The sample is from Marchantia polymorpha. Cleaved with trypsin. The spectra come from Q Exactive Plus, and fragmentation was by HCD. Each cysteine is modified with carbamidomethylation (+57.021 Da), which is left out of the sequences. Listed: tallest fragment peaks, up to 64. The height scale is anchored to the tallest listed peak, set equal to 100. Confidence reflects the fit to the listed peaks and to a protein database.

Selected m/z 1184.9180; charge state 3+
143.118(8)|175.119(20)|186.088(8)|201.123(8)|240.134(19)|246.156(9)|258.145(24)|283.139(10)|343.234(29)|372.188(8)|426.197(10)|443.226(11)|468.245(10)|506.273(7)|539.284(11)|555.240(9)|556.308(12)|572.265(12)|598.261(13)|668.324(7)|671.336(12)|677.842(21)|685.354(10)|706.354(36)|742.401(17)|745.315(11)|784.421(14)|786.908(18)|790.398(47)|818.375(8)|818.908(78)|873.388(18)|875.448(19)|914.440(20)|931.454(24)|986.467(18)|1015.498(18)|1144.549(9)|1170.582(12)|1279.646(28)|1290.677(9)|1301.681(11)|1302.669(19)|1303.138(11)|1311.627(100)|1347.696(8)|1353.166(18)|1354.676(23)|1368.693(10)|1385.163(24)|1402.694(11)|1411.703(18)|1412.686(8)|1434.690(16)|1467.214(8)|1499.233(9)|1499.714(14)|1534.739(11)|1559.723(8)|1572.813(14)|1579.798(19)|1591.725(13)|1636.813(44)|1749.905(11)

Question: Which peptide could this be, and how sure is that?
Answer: ISGINAEVM(ox)PGQWEFQIGPAGPLETGDHVM(ox)IAR (confidence 99%)

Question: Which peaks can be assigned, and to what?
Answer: 175.119: y1+ | 186.088: internal NA | 201.123: b2+ | 240.134: b3-H2O+ | 246.156: y2+ | 258.145: b3+ | 283.139: internal PGQ | 372.188: internal SGIN | 468.245: b5-NH3+ | 506.273: y4+ | 539.284: b6-NH3+ | 556.308: b6+ | 598.261: internal PGQWE | 668.324: b7-NH3+ | 677.842: y12++ | 685.354: b7+ | 706.354: y13++ | 742.401: y6+ | 784.421: b8+ | 786.908: y16-CH4SO++ | 790.398: y15++ | 818.908: y16++ | 875.448: y17++ | 914.440: y8+ | 931.454: b9+ | 1015.498: y9+ | 1144.549: y10+ | 1170.582: y21++ | 1279.646: y24-CH4SO++ | 1290.677: y12-CH4SO+ | 1303.138: y24-NH3++ | 1311.627: y24++ | 1347.696: y13-CH4SO+ | 1353.166: y25-CH4SO++ | 1354.676: y12+ | 1385.163: y25++ | 1402.694: y26-CH4SO++ | 1411.703: y13+ | 1434.690: y26++ | 1467.214: y27-CH4SO++ | 1499.233: y27++ | 1534.739: y28++ | 1572.813: y16-CH4SO+ | 1579.798: y15+ | 1636.813: y16+ | 1749.905: y17+

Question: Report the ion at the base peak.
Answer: The peak at m/z 1311.627 comes from y24++, that is, the last 24 residues (PGQWEFQIGPAGPLETGDHVMIAR), charge 2+.